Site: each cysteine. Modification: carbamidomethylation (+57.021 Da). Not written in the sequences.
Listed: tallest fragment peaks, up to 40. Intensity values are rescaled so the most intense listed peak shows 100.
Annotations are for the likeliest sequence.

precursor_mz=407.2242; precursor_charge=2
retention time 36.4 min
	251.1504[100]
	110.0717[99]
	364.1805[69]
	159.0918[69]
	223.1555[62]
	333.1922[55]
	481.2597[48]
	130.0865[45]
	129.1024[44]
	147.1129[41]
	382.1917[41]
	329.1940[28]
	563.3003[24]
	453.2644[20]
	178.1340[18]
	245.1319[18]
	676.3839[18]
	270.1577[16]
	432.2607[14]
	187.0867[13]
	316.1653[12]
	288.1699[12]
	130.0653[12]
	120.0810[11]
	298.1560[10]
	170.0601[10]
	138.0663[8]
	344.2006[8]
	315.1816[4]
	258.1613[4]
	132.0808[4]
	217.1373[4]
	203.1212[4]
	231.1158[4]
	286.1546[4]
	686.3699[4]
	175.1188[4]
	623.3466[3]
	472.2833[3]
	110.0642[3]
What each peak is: 110.0717 is H immonium, 129.1024 is y1-H2O, 130.0865 is y1-NH3, 147.1129 is y1, 159.0918 is W immonium, 203.1212 is int. MV-CO, 217.1373 is int. LM-CO, 223.1555 is a2, 231.1158 is int. MV, 245.1319 is int. LM, 251.1504 is b2, 258.1613 is int. VW-CO, 286.1546 is int. VW, 315.1816 is y2-H2O, 316.1653 is y2-NH3, 333.1922 is y2, 344.2006 is int. LMV, 364.1805 is b3-H2O, 382.1917 is b3, 432.2607 is y3, 453.2644 is a4, 481.2597 is b4, 563.3003 is y4, 676.3839 is y5
Peptide candidates:
1. HLMVWK (confident, 99%)
Formula: C39H60N10O7S; Calculated monoisotopic mass: 812.4367 Da; Mass error: -3.5 ppm; Share of listed intensity explained: 84%; Cleavages seen: 5 of 5; Protein match: GPI ethanolamine phosphate transferase 3, catalytic subunit (PIGO, Q8TEQ8); Residues: 1037-1042; Protein's organism: Homo sapiens; Observed mass: 812.434 Da

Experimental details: Sample from Homo sapiens. Cleavage enzyme: trypsin. Spectra were acquired by HCD fragmentation.